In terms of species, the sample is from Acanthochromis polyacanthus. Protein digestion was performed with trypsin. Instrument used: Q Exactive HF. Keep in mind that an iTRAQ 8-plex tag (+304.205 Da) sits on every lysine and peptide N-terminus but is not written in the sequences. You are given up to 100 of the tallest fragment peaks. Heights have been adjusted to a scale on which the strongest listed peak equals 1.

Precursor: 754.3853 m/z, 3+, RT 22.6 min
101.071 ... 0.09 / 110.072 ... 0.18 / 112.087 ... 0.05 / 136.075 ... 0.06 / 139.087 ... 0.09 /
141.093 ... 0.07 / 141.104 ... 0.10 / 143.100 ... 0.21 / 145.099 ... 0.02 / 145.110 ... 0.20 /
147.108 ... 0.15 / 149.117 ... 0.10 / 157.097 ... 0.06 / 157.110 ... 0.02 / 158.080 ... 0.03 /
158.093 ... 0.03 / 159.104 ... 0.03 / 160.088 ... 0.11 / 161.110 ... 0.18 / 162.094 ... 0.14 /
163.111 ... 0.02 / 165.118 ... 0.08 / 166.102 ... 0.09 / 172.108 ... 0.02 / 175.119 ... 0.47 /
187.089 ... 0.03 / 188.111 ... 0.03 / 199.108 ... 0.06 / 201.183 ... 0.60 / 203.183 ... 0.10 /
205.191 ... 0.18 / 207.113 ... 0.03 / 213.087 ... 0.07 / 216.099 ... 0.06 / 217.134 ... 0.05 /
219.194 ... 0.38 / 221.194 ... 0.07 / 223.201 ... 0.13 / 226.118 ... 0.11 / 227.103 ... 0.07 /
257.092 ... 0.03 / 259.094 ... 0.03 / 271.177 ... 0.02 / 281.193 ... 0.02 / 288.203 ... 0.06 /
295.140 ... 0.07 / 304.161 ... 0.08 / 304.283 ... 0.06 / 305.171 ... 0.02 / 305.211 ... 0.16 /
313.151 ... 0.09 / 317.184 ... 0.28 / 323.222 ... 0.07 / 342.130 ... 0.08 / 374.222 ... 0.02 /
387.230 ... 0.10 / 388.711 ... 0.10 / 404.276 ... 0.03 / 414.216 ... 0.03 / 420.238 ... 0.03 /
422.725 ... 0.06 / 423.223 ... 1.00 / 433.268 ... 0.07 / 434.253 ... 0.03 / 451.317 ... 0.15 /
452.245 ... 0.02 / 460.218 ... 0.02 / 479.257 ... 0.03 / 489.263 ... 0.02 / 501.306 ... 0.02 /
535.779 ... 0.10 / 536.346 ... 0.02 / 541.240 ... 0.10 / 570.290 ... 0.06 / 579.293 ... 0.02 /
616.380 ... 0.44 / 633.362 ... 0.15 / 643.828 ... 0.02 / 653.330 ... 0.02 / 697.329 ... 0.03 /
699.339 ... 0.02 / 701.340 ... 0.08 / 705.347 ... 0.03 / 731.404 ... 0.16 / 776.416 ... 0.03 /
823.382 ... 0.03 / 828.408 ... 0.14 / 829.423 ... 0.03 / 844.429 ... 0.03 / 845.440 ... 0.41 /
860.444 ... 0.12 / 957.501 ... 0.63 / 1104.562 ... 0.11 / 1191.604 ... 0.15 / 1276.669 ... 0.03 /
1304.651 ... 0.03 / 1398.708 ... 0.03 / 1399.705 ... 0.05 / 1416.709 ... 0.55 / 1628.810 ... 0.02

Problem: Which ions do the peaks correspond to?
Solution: [(175.119, "y1"), (288.203, "y2"), (616.380, "y5"), (731.404, "y6"), (860.444, "y7"), (957.501, "y8"), (479.257, "y8^2"), (1104.562, "y9"), (1191.604, "y10"), (1416.709, "y12"), (1628.810, "y14"), (633.362, "b3"), (317.184, "b3^2"), (845.440, "b5"), (423.223, "b5^2"), (535.779, "b7^2"), (579.293, "b8^2"), (1304.651, "b9"), (823.382, "b12^2"), (157.110, "y1-H2O"), (158.093, "y1-NH3"), (271.177, "y2-NH3"), (1398.708, "y12-H2O"), (1399.705, "y12-NH3"), (501.306, "b2-NH3"), (828.408, "b5-NH3"), (414.216, "b5-H2O^2"), (570.290, "b8-H2O^2"), (643.828, "b9-H2O^2"), (199.108, "internal-PE-CO"), (213.087, "internal-DP"), (216.099, "internal-QS"), (226.118, "internal-PQ"), (227.103, "internal-PE"), (295.140, "internal-PQS-H2O"), (313.151, "internal-PQS"), (342.130, "internal-PED"), (460.218, "internal-PQSF"), (101.071, "imm Q"), (112.087, "imm R-NH3"), (305.211, "tag ion")]

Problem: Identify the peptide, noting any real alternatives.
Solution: GRDPDPQSFPEDSQLLR (secure)

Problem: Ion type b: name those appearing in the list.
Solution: b3, b5, b7, b8, b9 and b12.

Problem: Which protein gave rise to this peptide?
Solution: SUMO-activating enzyme subunit 1 (A0A3Q1GMN0), residues 256 to 272.

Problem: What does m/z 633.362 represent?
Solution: The ion b3 accounts for m/z 633.362: the first 3 residues (GRD), charge 1+.

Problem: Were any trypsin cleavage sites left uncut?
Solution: The number of missed sites is 1: after R2.